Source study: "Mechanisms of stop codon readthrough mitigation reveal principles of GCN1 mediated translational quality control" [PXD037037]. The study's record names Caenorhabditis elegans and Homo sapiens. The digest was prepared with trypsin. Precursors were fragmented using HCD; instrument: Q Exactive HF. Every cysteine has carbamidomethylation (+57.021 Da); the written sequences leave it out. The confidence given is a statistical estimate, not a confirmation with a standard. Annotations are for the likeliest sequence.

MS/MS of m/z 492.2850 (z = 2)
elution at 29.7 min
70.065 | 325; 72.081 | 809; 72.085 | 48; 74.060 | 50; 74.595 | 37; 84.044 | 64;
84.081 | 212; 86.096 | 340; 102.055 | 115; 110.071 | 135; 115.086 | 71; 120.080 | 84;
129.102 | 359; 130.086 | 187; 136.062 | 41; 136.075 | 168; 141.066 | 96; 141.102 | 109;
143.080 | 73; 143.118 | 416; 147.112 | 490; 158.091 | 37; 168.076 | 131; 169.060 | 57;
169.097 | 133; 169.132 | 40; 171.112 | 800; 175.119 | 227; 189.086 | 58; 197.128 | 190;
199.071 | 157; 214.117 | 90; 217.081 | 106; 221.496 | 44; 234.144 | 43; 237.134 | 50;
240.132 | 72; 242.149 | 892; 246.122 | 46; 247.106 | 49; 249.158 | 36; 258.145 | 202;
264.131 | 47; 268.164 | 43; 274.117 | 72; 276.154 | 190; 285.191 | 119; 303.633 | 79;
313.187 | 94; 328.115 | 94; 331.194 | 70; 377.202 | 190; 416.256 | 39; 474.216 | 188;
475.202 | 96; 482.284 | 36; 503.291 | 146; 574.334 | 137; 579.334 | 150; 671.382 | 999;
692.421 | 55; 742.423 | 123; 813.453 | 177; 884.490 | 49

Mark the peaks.
- 175.12: y1
- 416.26: y4
- 503.29: y5
- 574.33: y6
- 671.38: y7
- 742.42: y8
- 813.45: y9
- 884.49: y10
- 171.11: b2
- 242.15: b3
- 313.19: b4
- 158.09: y1-NH3
- 143.12: a2
- 285.19: a4
- 115.09: internal AA-CO
- 141.10: internal AP-CO
- 143.08: internal AA
- 169.10: internal AP
- 214.12: internal AAA
- 240.13: internal AAP
- 70.07: imm. P
- 72.08: imm. V
- 86.10: imm. L/I

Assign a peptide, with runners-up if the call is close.
VAAAPASGALR
ID confidence: 99%
Could also be: none in contention